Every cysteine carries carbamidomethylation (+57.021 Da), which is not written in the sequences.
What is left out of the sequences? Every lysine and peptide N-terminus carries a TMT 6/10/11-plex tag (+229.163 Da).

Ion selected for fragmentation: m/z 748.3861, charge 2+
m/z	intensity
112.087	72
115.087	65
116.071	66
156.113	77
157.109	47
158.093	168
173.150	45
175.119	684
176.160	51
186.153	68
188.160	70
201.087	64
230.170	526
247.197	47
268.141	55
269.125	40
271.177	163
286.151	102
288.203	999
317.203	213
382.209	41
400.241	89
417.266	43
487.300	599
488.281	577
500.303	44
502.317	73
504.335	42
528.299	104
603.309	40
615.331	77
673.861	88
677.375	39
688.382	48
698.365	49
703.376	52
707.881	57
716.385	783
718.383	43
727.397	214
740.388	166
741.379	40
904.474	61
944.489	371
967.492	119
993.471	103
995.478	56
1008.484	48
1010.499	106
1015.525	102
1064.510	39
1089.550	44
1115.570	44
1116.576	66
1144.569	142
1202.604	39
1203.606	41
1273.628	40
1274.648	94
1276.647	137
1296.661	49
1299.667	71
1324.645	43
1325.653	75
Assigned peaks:
175.12 y1
288.20 y2
488.28 y4
603.31 y5
716.39 y6
904.47 y8
317.20 b1
1008.48 b7
157.11 y1-H2O
158.09 y1-NH3
271.18 y2-NH3
1115.57 y10-CH4SO
400.24 b2-CH4SO
528.30 b3-CH4SO
615.33 b4-CH4SO
944.49 b7-CH4SO
1015.53 b8-CH4SO
1144.57 b9-CH4SO
201.09 int. AE
112.09 immonium R-NH3
230.17 intact tag
Sequences that fit:
* SM(+15.99)QSTLDAEIR 99%
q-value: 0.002
Termini: one end was not made by the enzyme

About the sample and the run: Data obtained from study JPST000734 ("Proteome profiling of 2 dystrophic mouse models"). Sample source (organism): Mus musculus. Recorded for this sample: strain: C57BL/6 background; material: tibialis anterior muscle; health: mixed: healthy and Duchenne muscular dystrophy models; time: 16 weeks of age; multiplexed genotypes: wild type, mdx, mdx52 (3 mice each); fraction: IEF fraction 38. Protease for the digest: trypsin. Which instrument and fragmentation? Q Exactive and HCD.